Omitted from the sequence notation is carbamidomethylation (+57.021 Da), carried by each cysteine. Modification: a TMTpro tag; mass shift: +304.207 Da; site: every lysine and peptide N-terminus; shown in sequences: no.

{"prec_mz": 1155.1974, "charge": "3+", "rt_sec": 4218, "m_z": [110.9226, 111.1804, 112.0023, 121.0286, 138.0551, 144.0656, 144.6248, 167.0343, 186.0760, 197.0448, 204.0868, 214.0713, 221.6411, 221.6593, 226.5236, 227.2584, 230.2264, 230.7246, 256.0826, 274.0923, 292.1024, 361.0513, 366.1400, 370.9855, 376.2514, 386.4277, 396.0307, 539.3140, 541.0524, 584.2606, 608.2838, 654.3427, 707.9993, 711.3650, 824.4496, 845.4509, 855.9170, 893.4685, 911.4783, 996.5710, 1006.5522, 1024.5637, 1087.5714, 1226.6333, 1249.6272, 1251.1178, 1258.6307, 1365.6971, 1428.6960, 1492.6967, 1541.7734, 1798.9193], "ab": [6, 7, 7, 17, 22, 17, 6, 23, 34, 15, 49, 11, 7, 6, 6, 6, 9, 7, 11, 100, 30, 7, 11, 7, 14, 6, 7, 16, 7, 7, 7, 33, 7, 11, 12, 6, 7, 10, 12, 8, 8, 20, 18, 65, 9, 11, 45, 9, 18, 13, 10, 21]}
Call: AYDGLSLPEDIETVTASQM[+15.9949]R plus O-linked sugar of composition HexNAc1Hex1NeuAc2 (+947.323 Da), site not determined
Posterior probability: 90%
Peak labels: 138.0551 is HexNAc fragment, 144.0656 is HexNAc fragment, 186.0760 is HexNAc-H2O, 204.0868 is HexNAc, 274.0923 is NeuAc-H2O, 292.1024 is NeuAc, 366.1400 is HexHexNAc, 376.2514 is b1, 539.3140 is b2, 584.2606 is internal-PEDIE, 608.2838 is y5, 654.3427 is b3, 711.3650 is b4, 824.4496 is b5, 845.4509 is y8-CH4SO, 893.4685 is b6-H2O, 911.4783 is b6, 996.5710 is a7, 1006.5522 is b7-H2O, 1024.5637 is b7, 1087.5714 is y10-CH4SO, 1258.6307 is Y0++, 1365.6971 is b10, 1428.6960 is y13-CH4SO, 1492.6967 is y13, 1541.7734 is y14-CH4SO, 1798.9193 is y17-CH4SO

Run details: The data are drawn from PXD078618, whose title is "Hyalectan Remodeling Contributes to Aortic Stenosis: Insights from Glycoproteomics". The sample was prepared from Homo sapiens. Recorded for this sample: material: aortic valve leaflet; extract: guanidine HCl extract, glycopeptide enriched (HILIC-Z); multiplexed groups: control valve, noncalcified and calcified regions of diseased valve, pooled reference. Protein cleavage by trypsin. The mass spectrometer used was Orbitrap Ascend, with HCD as the fragmentation method.